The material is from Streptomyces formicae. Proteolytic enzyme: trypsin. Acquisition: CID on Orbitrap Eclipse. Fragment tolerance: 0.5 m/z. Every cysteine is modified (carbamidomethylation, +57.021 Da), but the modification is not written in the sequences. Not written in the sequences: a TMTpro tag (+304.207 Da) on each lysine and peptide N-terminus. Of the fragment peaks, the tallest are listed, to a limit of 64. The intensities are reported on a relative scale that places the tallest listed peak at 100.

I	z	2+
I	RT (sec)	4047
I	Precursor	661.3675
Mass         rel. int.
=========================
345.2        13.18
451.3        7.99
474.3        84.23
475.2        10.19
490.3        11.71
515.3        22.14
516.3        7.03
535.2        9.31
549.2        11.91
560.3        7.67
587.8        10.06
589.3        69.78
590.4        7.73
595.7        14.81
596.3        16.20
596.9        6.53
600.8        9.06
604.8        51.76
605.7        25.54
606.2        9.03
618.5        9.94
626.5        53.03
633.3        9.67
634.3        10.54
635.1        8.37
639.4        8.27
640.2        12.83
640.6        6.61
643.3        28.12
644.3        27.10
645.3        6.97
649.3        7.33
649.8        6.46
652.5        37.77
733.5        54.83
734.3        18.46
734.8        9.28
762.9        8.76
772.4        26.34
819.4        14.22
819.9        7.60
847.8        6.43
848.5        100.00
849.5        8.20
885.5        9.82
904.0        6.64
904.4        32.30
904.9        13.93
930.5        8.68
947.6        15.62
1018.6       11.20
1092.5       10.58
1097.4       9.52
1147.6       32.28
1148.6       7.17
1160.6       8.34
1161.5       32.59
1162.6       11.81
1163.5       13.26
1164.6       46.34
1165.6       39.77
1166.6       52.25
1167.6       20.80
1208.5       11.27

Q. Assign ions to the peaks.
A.
* 474.3 = y4
* 589.3 = y5
* 930.5 = y8
* 618.5 = b3
* 733.5 = b4
* 848.5 = b5
* 947.6 = b6
* 1018.6 = b7
* 1147.6 = b8
* 652.5 = p-H2O++
* 475.2 = y4 iso1
* 734.3 = b4 iso1
* 849.5 = b5 iso1
* 1148.6 = b8 iso1

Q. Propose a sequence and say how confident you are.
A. SLLDDVAER (almost certain)

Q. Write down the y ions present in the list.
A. y4, y5 and y8.

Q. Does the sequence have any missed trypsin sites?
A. There are none.

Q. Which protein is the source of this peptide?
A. Uncharacterized protein (KY5_6465, A0A291QJ52), residues 2 to 10.

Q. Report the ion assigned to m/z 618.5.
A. That peak, m/z 618.5, is b3: the first 3 residues (SLL), charge 1+.